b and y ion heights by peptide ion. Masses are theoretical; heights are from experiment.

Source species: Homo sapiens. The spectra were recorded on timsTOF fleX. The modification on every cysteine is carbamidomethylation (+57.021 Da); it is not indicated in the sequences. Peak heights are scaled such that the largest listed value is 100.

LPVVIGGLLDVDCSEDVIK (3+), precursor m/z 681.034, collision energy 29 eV
409.281	29	b4
425.702	69	y7^2
474.292	48	y4
483.216	85	y8^2
522.365	33	b5
532.750	41	y9^2
579.386	38	b6
590.264	62	y10^2
603.335	46	y5
636.408	87	b7
646.806	58	y11^2
690.367	95	y6
749.492	100	b8
816.911	49	y15^2
850.398	65	y7
862.576	37	b9
965.424	61	y8
977.603	54	b10
1064.493	35	y9
1076.671	9	b11
1179.520	35	y10
1191.698	22	b12

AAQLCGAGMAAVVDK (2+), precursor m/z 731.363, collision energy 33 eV
262.140	45	y2
271.140	99	b3
361.208	60	y3
384.224	100	b4
460.277	31	y4
531.314	9	y5
544.255	96	b5
601.276	28	b6
602.351	14	y6
672.313	23	b7
790.413	53	y8
861.450	40	y9
918.471	76	y10
931.412	44	b10
1002.450	78	b11
1078.502	76	y11
1101.518	35	b12
1191.586	72	y12

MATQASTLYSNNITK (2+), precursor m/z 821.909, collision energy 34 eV
432.191	71	b4
503.228	73	b5
589.330	46	y5
590.260	88	b6
676.362	58	y6
691.308	27	b7
804.392	73	b8
839.426	64	y7
952.510	43	y8
967.455	100	b9
1053.557	60	y9
1140.589	54	y10
1211.627	65	y11
1496.705	37	b14